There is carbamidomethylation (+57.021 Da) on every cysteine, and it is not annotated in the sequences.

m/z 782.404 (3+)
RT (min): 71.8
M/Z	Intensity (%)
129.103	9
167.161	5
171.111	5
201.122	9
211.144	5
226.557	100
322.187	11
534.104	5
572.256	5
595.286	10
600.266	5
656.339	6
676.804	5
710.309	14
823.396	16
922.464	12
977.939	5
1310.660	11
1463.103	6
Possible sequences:
1. VEQQDVKLPSGEIVLDGTDFR (90%)
Mods: none; Monoisotopic mass: 2344.1911 Da; Explained intensity: 36%; Cleavages seen: 7 of 20; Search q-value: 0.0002; From protein: NAD-specific glutamate dehydrogenase (FOMPIDRAFT_1023833, S8E6H1); Position in protein: 767-787; Neutral mass: 2344.190 Da; Order not fixed by the main ion series: V1-D5, V6-E12, G17-D19, F20-R21
Peak identities:
y2: 322.187
y5: 595.286
y6: 710.309
y7: 823.396
y8: 922.464
b5: 600.266
b12: 1310.660
a2: 201.122

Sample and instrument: The sample was prepared from Fomitopsis pinicola. Shotgun proteomics compared the brown-rot fungus Fomitopsis pinicola grown in solid-state culture on pine wood under normoxia (air) and anoxia (nitrogen). The aim was to characterise the molecular changes, including wood-degrading enzymes, induced by each atmosphere. Peptides were generated by digestion with trypsin. Acquired on Orbitrap Exploris 480.